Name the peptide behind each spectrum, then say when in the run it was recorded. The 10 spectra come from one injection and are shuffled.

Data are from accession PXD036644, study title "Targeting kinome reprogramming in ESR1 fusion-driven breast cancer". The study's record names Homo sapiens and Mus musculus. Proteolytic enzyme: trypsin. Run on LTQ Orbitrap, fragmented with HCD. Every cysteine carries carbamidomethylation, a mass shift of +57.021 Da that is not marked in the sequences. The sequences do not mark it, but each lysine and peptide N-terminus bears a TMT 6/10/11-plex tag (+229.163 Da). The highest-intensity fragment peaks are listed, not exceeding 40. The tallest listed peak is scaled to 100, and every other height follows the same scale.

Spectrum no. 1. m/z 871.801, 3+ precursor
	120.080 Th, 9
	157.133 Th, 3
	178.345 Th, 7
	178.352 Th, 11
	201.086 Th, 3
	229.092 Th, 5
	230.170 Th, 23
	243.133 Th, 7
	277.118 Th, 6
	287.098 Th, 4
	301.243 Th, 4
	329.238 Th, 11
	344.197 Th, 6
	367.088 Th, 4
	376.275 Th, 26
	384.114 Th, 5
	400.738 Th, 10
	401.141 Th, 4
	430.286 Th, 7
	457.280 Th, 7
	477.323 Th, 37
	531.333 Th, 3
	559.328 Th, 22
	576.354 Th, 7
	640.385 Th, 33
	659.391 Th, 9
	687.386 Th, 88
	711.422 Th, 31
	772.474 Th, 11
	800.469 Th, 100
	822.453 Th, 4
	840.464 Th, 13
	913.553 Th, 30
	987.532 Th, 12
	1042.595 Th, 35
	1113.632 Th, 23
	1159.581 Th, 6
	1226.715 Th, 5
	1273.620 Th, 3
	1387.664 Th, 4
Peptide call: VTEQLIEAINNGDFEAYTK
Match probability: 99%
Alternative assignments: none found
What each peak is: 376.275 -> y1; 477.323 -> y2; 640.385 -> y3; 711.422 -> y4; 840.464 -> y5; 987.532 -> y6; 1159.581 -> y8; 1273.620 -> y9; 1387.664 -> y10; 329.238 -> b1; 430.286 -> b2; 559.328 -> b3; 687.386 -> b4; 800.469 -> b5; 913.553 -> b6; 1042.595 -> b7; 1113.632 -> b8; 1226.715 -> b9; 822.453 -> y5-H2O; 301.243 -> a1; 531.333 -> a3; 659.391 -> a4; 772.474 -> a5; 201.086 -> internal EA; 229.092 -> internal NN; 243.133 -> internal IE; 277.118 -> internal FE; 287.098 -> internal NGD; 401.141 -> internal NNGD; 120.080 -> imm. F; 230.170 -> tag ion
Eluted at 98.8 min

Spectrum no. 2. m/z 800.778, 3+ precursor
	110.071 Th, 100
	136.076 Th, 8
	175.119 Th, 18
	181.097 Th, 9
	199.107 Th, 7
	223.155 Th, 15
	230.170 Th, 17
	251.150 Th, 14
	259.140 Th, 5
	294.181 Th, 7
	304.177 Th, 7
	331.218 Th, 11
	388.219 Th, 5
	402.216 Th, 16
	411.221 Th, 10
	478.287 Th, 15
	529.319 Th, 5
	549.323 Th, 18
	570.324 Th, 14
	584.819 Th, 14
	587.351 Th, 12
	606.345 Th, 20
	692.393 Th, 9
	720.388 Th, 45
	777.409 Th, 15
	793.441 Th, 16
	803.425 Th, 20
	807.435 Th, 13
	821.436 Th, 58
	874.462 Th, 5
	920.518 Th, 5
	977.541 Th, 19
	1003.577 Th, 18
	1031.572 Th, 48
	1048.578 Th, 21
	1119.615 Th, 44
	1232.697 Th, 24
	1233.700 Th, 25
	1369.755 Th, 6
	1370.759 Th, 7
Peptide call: TFAGNTPLHLAAGLGYPTLTR
Match probability: 99%
Alternative assignments: none found
What each peak is: 175.119 -> y1; 587.351 -> y5; 294.181 -> y5^2; 807.435 -> y7; 920.518 -> y8; 977.541 -> y9; 1048.578 -> y10; 1119.615 -> y11; 1232.697 -> y12; 1369.755 -> y13; 331.218 -> b1; 478.287 -> b2; 549.323 -> b3; 606.345 -> b4; 720.388 -> b5; 821.436 -> b6; 1031.572 -> b8; 584.819 -> b9^2; 259.140 -> y2-NH3; 570.324 -> y5-NH3; 803.425 -> b6-H2O; 692.393 -> a5; 793.441 -> a6; 1003.577 -> a8; 181.097 -> internal TP-H2O; 199.107 -> internal TP; 223.155 -> internal LH-CO; 251.150 -> internal LH; 110.071 -> imm. H; 136.076 -> imm. Y; 230.170 -> tag ion; 1233.700 -> y12 iso1; 1370.759 -> y13 iso1
Eluted at 84.5 min

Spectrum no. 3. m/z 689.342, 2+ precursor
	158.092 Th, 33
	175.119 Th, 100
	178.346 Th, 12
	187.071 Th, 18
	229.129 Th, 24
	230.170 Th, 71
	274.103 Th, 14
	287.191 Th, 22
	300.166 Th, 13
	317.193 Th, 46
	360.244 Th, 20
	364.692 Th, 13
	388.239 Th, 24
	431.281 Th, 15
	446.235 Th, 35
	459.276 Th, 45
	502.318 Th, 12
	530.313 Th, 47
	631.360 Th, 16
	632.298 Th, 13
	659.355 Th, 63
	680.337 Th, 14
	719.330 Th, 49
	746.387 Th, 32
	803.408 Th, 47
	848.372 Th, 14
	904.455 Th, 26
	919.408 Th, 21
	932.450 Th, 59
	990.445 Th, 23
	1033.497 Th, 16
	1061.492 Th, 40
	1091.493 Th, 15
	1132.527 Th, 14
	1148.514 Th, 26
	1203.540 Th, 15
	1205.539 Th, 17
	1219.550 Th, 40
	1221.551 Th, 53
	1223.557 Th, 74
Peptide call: GTAAESGEEAAR
Match probability: 99%
Alternative assignments: none found
What each peak is: 175.119 -> y1; 317.193 -> y3; 446.235 -> y4; 632.298 -> y6; 719.330 -> y7; 848.372 -> y8; 919.408 -> y9; 990.445 -> y10; 1091.493 -> y11; 287.191 -> b1; 388.239 -> b2; 459.276 -> b3; 530.313 -> b4; 659.355 -> b5; 746.387 -> b6; 803.408 -> b7; 932.450 -> b8; 1061.492 -> b9; 1132.527 -> b10; 158.092 -> y1-NH3; 229.129 -> y2-NH3; 300.166 -> y3-NH3; 360.244 -> a2; 431.281 -> a3; 502.318 -> a4; 631.360 -> a5; 904.455 -> a8; 1033.497 -> a9; 680.337 -> prec-H2O^2; 187.071 -> internal GE; 274.103 -> internal ESG; 230.170 -> tag ion
Eluted at 23.7 min

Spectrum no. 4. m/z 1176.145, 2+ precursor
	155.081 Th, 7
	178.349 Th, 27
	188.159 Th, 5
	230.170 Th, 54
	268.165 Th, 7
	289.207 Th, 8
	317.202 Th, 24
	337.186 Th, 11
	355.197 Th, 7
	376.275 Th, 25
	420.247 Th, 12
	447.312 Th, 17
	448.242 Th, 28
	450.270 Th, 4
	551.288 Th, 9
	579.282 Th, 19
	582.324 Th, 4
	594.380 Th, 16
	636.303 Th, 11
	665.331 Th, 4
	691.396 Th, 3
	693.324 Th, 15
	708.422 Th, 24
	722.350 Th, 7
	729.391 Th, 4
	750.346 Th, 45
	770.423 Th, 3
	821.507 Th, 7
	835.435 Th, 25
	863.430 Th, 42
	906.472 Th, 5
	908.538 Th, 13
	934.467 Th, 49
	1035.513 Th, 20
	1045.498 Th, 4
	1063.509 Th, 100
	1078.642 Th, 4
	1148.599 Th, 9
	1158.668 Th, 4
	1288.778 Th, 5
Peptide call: SMMGGGLAEIPGLSINFAK
Match probability: 99%
Alternative assignments: none found
What each peak is: 376.275 -> y1; 447.312 -> y2; 594.380 -> y3; 708.422 -> y4; 821.507 -> y5; 908.538 -> y6; 1078.642 -> y8; 1288.778 -> y10; 317.202 -> b1; 448.242 -> b2; 579.282 -> b3; 636.303 -> b4; 693.324 -> b5; 750.346 -> b6; 863.430 -> b7; 934.467 -> b8; 1063.509 -> b9; 691.396 -> y4-NH3; 1158.668 -> y9-NH3; 1045.498 -> b9-H2O; 289.207 -> a1; 420.247 -> a2; 551.288 -> a3; 665.331 -> a5; 722.350 -> a6; 835.435 -> a7; 906.472 -> a8; 1035.513 -> a9; 155.081 -> internal PG; 268.165 -> internal IPG; 355.197 -> internal PGLS; 582.324 -> internal PGLSIN; 230.170 -> tag ion
Eluted at 100.0 min

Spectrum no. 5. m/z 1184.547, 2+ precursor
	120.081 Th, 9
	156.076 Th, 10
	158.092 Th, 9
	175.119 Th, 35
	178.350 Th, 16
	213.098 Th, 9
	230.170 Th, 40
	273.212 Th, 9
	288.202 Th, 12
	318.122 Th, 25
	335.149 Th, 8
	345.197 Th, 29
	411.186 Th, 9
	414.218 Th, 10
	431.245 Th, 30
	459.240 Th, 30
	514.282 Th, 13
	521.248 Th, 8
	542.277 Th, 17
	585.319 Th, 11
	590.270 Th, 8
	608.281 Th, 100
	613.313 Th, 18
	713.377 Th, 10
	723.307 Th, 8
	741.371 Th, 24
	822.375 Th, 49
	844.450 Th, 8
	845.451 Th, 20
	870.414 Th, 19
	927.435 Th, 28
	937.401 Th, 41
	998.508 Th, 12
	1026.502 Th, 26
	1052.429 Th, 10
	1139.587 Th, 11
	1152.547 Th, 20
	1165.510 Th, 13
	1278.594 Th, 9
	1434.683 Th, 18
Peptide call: DNM[Oxidation]AQEGVILDDVDSSVCR
Match probability: 99%
Alternative assignments: none found
What each peak is: 175.119 -> y1; 335.149 -> y2; 521.248 -> y4; 608.281 -> y5; 723.307 -> y6; 822.375 -> y7; 937.401 -> y8; 1052.429 -> y9; 1165.510 -> y10; 1278.594 -> y11; 1434.683 -> y13; 345.197 -> b1; 459.240 -> b2; 158.092 -> y1-NH3; 318.122 -> y2-NH3; 590.270 -> y5-H2O; 542.277 -> b3-CH4SO; 613.313 -> b4-CH4SO; 741.371 -> b5-CH4SO; 870.414 -> b6-CH4SO; 927.435 -> b7-CH4SO; 1026.502 -> b8-CH4SO; 1139.587 -> b9-CH4SO; 431.245 -> a2; 1152.547 -> prec-CH4SO^2; 230.170 -> tag ion
Eluted at 65.2 min

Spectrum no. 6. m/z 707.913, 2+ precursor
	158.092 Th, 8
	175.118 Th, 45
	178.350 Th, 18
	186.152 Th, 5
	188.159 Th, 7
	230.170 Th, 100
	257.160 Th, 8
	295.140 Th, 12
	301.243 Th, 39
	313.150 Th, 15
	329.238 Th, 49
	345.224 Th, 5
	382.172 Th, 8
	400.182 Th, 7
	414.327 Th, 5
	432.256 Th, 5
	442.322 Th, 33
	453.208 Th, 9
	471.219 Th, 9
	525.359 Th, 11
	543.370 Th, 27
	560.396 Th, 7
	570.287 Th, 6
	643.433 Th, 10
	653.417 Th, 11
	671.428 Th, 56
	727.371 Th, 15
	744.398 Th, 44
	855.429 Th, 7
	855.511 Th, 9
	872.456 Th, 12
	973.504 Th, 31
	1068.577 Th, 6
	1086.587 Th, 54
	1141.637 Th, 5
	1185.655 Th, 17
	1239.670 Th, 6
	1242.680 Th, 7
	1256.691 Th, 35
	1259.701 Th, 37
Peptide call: VLTQPSQSAVR
Match probability: 99%
Alternative assignments: none found
What each peak is: 175.118 -> y1; 345.224 -> y3; 432.256 -> y4; 744.398 -> y7; 872.456 -> y8; 973.504 -> y9; 1086.587 -> y10; 329.238 -> b1; 442.322 -> b2; 543.370 -> b3; 671.428 -> b4; 855.511 -> b6; 1141.637 -> b9; 158.092 -> y1-NH3; 257.160 -> y2-NH3; 727.371 -> y7-NH3; 855.429 -> y8-NH3; 1068.577 -> y10-H2O; 525.359 -> b3-H2O; 653.417 -> b4-H2O; 301.243 -> a1; 414.327 -> a2; 643.433 -> a4; 295.140 -> internal QPS-H2O; 313.150 -> internal QPS; 400.182 -> internal PSQS; 471.219 -> internal PSQSA; 570.287 -> internal PSQSAV; 230.170 -> tag ion
Eluted at 39.5 min

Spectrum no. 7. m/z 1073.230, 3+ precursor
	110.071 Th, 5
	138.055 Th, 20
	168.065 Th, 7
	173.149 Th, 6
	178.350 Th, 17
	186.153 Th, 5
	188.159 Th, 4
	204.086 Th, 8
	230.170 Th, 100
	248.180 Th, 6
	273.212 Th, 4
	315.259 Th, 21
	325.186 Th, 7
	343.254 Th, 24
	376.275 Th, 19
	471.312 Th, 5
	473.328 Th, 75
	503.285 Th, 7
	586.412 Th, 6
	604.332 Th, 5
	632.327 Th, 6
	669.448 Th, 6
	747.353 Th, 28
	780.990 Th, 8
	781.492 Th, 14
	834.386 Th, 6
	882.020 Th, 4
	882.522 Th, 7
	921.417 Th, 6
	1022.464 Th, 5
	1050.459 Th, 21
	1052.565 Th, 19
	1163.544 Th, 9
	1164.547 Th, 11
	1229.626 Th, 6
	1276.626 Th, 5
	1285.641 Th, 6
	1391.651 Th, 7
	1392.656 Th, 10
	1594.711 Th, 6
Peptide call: ICEDSSELLDSDALNRPLNIM[Oxidation]IPK
Match probability: 99%
Alternative assignments: none found
What each peak is: 376.275 -> y1; 473.328 -> y2; 586.412 -> y3; 343.254 -> b1; 503.285 -> b2; 632.327 -> b3; 747.353 -> b4; 834.386 -> b5; 921.417 -> b6; 1050.459 -> b7; 1163.544 -> b8; 1276.626 -> b9; 1391.651 -> b10; 669.448 -> y4-CH4SO; 315.259 -> a1; 604.332 -> a3; 1022.464 -> a7; 325.186 -> internal PLN; 230.170 -> tag ion; 1164.547 -> b8 iso1; 1392.656 -> b10 iso1
Eluted at 91.5 min

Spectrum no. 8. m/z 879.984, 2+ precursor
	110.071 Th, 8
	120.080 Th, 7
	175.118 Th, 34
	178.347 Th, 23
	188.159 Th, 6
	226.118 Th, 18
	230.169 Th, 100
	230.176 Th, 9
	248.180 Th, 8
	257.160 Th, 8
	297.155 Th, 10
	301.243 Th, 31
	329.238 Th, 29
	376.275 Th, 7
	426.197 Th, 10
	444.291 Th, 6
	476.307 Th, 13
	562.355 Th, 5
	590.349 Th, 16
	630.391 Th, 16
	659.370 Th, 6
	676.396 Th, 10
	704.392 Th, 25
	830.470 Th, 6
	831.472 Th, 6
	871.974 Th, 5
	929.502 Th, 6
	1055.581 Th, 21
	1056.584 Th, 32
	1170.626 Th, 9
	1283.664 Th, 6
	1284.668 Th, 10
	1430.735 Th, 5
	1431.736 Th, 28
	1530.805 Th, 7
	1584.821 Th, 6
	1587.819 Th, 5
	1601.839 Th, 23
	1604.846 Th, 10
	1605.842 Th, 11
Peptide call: VFNNPQAESVGIVR
Match probability: 99%
Alternative assignments: none found
What each peak is: 175.118 -> y1; 444.291 -> y4; 630.391 -> y6; 830.470 -> y8; 1055.581 -> y10; 1283.664 -> y12; 1430.735 -> y13; 329.238 -> b1; 476.307 -> b2; 590.349 -> b3; 704.392 -> b4; 929.502 -> b6; 257.160 -> y2-NH3; 301.243 -> a1; 562.355 -> a3; 676.396 -> a4; 297.155 -> internal PQA; 426.197 -> internal PQAE; 120.080 -> imm. F; 230.169 -> tag ion; 831.472 -> y8 iso1
Eluted at 62.1 min

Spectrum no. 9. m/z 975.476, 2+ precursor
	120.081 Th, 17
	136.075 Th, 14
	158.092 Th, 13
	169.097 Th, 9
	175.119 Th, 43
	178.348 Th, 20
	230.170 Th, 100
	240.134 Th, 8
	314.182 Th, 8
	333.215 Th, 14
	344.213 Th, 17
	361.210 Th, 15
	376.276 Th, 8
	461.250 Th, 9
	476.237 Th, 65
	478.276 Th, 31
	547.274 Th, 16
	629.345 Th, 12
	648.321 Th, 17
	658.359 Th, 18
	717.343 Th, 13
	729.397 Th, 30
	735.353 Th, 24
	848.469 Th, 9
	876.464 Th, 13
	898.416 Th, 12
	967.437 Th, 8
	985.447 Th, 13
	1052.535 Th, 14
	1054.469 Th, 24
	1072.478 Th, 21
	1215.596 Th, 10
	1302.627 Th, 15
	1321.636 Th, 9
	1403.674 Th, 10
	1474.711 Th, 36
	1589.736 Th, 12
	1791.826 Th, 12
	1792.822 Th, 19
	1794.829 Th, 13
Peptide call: MDATSYSSIASEFGVR
Match probability: 99%
Alternative assignments: none found
What each peak is: 175.119 -> y1; 478.276 -> y4; 1052.535 -> y10; 1215.596 -> y11; 1302.627 -> y12; 1403.674 -> y13; 1474.711 -> y14; 1589.736 -> y15; 361.210 -> b1; 476.237 -> b2; 547.274 -> b3; 648.321 -> b4; 735.353 -> b5; 898.416 -> b6; 985.447 -> b7; 1072.478 -> b8; 158.092 -> y1-NH3; 314.182 -> y3-NH3; 461.250 -> y4-NH3; 717.343 -> b5-H2O; 967.437 -> b7-H2O; 1054.469 -> b8-H2O; 333.215 -> a1; 120.081 -> imm. F; 136.075 -> imm. Y; 230.170 -> tag ion
Eluted at 82.1 min

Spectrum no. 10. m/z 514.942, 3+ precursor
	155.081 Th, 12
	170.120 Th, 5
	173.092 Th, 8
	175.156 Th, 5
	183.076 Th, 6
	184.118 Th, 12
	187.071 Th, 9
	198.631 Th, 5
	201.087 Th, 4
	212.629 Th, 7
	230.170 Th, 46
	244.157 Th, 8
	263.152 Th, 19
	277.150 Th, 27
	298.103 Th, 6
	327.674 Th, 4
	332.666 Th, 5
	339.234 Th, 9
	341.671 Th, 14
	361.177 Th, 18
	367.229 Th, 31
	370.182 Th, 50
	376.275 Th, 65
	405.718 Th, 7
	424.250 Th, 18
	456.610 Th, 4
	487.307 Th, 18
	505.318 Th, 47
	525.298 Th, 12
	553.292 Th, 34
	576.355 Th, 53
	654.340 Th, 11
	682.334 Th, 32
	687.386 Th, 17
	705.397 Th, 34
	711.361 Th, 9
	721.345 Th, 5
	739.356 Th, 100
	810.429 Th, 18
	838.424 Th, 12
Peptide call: HGEEGVEAEK
Match probability: 99%
Alternative assignments: none found
What each peak is: 376.275 -> y1; 505.318 -> y2; 576.355 -> y3; 705.397 -> y4; 367.229 -> b1; 184.118 -> b1^2; 424.250 -> b2; 212.629 -> b2^2; 553.292 -> b3; 277.150 -> b3^2; 682.334 -> b4; 341.671 -> b4^2; 739.356 -> b5; 370.182 -> b5^2; 838.424 -> b6; 487.307 -> y2-H2O; 244.157 -> y2-H2O^2; 687.386 -> y4-H2O; 332.666 -> b4-H2O^2; 721.345 -> b5-H2O; 361.177 -> b5-H2O^2; 339.234 -> a1; 525.298 -> a3; 654.340 -> a4; 711.361 -> a5; 810.429 -> a6; 173.092 -> internal EA-CO; 183.076 -> internal EA-H2O; 187.071 -> internal GE; 201.087 -> internal EA; 230.170 -> tag ion
Eluted at 27.2 min